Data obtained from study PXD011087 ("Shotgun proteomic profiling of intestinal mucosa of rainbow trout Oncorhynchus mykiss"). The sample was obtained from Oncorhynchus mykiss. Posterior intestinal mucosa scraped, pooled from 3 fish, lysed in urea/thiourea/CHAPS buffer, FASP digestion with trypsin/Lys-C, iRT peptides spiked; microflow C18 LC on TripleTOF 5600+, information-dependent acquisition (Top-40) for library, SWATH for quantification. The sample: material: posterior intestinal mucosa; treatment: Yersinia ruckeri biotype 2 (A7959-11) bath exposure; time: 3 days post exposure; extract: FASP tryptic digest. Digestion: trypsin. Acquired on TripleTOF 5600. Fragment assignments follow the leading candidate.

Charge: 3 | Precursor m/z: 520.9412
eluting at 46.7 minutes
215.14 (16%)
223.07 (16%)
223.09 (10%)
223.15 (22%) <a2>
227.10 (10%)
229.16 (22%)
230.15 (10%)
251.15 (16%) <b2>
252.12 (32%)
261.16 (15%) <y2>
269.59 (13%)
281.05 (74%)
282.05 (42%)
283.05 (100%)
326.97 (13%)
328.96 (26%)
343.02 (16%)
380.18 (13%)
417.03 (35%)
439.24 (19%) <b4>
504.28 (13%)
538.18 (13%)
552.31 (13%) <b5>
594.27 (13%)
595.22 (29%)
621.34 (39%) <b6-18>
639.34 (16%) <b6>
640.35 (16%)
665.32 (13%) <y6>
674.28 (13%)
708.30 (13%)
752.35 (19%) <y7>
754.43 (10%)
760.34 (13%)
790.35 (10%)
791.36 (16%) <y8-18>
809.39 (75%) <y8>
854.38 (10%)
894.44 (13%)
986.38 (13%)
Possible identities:
1. HITSISIGSAEGFNK, confident, 99%
Modifications: none; Chemical formula: C68H109N19O23; Monoisotopic mass: 1559.7944 Da; Intensity explained: 30%; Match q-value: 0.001